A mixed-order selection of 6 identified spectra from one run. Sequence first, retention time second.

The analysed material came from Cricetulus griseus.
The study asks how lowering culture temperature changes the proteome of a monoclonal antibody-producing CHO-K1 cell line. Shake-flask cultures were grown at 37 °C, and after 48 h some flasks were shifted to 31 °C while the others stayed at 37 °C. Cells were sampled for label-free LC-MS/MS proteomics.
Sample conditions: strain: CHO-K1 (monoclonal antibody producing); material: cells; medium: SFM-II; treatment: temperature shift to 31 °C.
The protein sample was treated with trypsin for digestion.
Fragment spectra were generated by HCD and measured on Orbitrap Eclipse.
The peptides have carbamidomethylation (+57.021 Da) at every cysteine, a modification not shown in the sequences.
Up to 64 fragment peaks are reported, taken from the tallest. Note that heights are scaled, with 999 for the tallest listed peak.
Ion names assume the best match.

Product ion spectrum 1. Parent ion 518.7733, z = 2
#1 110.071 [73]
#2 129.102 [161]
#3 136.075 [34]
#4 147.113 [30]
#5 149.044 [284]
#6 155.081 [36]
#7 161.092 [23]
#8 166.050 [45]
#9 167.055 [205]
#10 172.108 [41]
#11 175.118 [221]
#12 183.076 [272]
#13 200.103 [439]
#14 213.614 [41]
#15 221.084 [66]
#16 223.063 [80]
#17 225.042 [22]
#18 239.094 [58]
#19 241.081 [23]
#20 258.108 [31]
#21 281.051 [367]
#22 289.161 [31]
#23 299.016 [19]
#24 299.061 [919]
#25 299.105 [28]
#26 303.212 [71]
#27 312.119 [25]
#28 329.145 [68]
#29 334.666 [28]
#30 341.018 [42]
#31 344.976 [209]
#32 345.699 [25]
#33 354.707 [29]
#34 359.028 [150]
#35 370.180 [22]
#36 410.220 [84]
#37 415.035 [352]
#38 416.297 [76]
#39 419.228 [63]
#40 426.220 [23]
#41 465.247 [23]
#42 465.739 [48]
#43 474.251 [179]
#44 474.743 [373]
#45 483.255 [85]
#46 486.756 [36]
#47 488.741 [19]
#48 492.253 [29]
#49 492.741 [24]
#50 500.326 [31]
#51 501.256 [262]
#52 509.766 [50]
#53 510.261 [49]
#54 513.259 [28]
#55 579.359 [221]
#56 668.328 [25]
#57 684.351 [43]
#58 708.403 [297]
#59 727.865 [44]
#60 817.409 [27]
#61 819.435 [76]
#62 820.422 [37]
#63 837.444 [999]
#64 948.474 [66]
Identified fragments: 175.12 y1, 303.21 y2, 416.30 y3, 579.36 y4, 708.40 y5, 354.71 y5 2+, 837.44 y6, 419.23 y6 2+, 483.26 y7 2+, 200.10 b2, 329.15 b3, 345.70 y5-H2O 2+, 819.44 y6-H2O, 820.42 y6-NH3, 410.22 y6-H2O 2+, 948.47 y7-NH3, 474.25 y7-H2O 2+, 474.74 y7-NH3 2+, 183.08 b2-NH3, 312.12 b3-NH3, 172.11 a2, 509.77 precursor-H2O 2+, 510.26 precursor-NH3 2+, 258.11 int(QE), 136.08 Y immonium
ID: AQEEYIKR
Confidence: very high, 99%
Eluted at 23.6 min

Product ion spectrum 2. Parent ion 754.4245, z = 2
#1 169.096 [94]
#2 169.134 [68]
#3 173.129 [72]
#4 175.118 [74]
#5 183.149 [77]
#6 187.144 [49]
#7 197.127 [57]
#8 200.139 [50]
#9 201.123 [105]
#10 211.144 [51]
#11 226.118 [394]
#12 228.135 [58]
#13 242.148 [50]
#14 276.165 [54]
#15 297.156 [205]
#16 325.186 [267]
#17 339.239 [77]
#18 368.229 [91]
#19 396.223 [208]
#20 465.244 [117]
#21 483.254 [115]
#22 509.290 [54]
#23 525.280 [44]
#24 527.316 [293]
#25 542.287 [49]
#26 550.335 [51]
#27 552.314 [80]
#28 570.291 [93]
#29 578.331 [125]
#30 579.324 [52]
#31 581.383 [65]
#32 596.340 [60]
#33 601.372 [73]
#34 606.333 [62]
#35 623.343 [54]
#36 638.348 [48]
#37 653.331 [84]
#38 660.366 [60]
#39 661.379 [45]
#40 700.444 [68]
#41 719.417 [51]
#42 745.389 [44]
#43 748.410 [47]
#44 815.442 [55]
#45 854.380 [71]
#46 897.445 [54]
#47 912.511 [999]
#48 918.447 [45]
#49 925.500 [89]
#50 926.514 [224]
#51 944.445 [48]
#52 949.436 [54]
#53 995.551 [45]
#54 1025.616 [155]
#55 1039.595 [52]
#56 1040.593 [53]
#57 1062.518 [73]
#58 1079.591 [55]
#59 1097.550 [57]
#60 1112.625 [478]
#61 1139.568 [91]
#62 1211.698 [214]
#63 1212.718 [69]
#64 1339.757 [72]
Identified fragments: 601.37 y5, 700.44 y6, 912.51 y8, 1025.62 y9, 1112.63 y10, 1211.70 y11, 1339.76 y12, 169.10 b2, 297.16 b3, 396.22 b4, 483.25 b5, 596.34 b6, 661.38 y12-H2O 2+, 465.24 b5-H2O, 578.33 b6-H2O, 579.32 b6-NH3, 368.23 a4, 173.13 int(SI-CO), 183.15 int(IP-CO), 200.14 int(QV-CO), 201.12 int(SI), 211.14 int(IP), 226.12 int(PQ), 228.14 int(QV), 242.15 int(QL), 325.19 int(PQV)
ID: APQVSIPDVNVQLK
Confidence: very high, 99%
Eluted at 88.8 min

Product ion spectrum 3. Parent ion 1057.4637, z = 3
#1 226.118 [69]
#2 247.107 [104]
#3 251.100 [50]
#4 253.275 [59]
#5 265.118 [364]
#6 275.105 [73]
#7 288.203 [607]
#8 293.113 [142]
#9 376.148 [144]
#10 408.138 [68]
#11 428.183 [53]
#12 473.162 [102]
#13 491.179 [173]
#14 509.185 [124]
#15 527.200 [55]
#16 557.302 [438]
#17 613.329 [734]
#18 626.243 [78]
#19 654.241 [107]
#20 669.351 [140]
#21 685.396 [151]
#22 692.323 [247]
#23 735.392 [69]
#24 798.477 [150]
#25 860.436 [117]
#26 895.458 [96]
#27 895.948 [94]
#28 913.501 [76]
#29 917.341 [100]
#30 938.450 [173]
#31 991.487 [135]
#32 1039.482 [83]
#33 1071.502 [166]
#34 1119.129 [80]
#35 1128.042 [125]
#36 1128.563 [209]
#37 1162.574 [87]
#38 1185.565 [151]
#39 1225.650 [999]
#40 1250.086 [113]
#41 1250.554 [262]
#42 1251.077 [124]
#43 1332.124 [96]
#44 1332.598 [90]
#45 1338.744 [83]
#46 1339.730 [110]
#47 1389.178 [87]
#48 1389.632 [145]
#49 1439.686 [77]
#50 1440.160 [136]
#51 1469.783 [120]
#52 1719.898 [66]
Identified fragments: 288.20 y2, 557.30 y5, 685.40 y6, 798.48 y7, 913.50 y8, 1225.65 y11, 613.33 y11 2+, 1338.74 y12, 1469.78 y13, 735.39 y13 2+, 1719.90 y15, 860.44 y15 2+, 991.49 y17 2+, 1071.50 y18 2+, 1128.04 y19 2+, 1185.57 y20 2+, 1250.09 y21 2+, 293.11 b2, 509.19 b4, 275.11 b2-H2O, 376.15 b3-H2O, 491.18 b4-H2O, 654.24 b5-H2O, 265.12 a2, 251.10 int(SY), 408.14 int(DYE), 669.35 int(PTNDLK)
ID: EYTDYEDLCFDSYMIPTNDLKPGDLR
Confidence: very high, 99%
Eluted at 116.7 min

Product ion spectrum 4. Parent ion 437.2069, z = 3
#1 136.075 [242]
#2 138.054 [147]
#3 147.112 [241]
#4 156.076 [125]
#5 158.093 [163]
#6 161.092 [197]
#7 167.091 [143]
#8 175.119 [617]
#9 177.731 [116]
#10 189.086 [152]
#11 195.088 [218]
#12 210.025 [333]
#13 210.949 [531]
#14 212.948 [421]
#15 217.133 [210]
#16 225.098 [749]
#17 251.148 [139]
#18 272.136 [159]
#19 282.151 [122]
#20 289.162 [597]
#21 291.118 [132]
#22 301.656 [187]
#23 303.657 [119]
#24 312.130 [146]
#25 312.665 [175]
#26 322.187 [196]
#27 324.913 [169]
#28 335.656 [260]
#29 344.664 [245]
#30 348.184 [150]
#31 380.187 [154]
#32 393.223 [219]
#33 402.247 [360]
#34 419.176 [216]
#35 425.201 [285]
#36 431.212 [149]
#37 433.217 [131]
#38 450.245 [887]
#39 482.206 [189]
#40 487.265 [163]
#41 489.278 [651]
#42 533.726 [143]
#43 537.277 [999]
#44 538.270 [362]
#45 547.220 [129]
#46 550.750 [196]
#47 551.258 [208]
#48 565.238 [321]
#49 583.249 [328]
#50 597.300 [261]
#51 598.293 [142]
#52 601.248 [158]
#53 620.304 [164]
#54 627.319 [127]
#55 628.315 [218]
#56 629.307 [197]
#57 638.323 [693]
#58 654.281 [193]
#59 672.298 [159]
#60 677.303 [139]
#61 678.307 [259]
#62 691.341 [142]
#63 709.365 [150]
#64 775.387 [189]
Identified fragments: 175.12 y1, 393.22 y3, 450.25 y4, 537.28 y5, 638.32 y6, 709.37 y7, 225.10 b2, 312.13 b3, 601.25 b6, 672.30 b7, 158.09 y1-NH3, 433.22 y4-NH3, 583.25 b6-H2O, 654.28 b7-H2O
ID: SHSTSTATSGFAR
Confidence: very high, 99%
Eluted at 21.3 min

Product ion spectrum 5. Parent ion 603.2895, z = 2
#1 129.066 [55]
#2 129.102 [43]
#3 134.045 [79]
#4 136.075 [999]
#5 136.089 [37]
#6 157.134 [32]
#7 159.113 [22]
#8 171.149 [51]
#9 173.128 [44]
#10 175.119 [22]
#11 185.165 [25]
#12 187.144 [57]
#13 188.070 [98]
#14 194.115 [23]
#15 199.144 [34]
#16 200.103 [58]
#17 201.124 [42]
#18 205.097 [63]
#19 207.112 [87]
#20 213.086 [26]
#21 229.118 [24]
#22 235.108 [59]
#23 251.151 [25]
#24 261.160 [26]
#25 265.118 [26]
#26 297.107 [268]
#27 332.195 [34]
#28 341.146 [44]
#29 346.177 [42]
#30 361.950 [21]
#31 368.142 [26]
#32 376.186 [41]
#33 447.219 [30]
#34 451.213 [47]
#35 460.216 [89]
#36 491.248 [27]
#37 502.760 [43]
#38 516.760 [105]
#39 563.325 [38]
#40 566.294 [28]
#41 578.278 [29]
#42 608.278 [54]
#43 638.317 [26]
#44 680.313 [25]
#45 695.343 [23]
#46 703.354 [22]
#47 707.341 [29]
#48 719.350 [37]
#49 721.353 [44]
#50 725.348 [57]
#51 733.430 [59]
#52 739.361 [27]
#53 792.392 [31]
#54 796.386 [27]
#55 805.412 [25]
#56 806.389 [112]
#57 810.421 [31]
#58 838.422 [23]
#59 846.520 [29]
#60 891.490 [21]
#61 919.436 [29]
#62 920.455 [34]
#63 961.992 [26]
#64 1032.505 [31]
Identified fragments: 134.05 y1, 297.11 y2, 368.14 y3, 201.12 b2, 578.28 b5, 725.35 b6, 838.42 b7, 346.18 b3-H2O, 707.34 b6-H2O, 173.13 a2, 207.11 int(AY-CO), 235.11 int(AY), 261.16 int(FL), 265.12 int(TY), 332.20 int(FLA), 376.19 int(DFL), 447.22 int(DFLA), 136.08 Y immonium
ID: VTYVDFLAYD
Confidence: very high, 99%
Eluted at 124.6 min

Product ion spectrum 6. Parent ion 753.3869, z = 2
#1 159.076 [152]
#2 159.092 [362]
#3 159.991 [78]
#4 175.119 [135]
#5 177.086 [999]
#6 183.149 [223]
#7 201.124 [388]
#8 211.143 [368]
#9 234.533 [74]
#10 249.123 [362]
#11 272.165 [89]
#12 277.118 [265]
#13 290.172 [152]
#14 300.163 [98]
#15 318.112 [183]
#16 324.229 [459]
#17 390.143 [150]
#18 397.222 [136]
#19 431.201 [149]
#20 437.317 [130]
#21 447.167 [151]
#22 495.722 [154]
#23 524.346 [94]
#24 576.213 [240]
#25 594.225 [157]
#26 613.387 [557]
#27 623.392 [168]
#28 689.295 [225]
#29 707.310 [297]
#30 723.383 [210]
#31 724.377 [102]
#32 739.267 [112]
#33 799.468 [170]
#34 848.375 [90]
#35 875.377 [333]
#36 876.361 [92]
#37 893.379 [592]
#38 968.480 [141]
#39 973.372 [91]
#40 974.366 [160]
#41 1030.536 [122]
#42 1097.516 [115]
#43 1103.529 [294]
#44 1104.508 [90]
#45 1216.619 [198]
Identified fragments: 177.09 y2, 290.17 y3, 613.39 y6, 799.47 y7, 277.12 b2, 594.23 b5, 707.31 b6, 893.38 b7, 1103.53 b9, 1216.62 b10, 159.08 y2-H2O, 272.17 y3-H2O, 390.14 b3-H2O, 447.17 b4-H2O, 576.21 b5-H2O, 689.30 b6-H2O, 875.38 b7-H2O, 249.12 a2, 183.15 int(PL-CO), 201.12 int(LS), 211.14 int(PL), 318.11 int(MGE), 324.23 int(PLL), 397.22 int(LWP), 524.35 int(PLLLS), 159.09 W immonium
ID: EFMGELWPLLLSA
Confidence: very high, 99%
Eluted at 147.4 min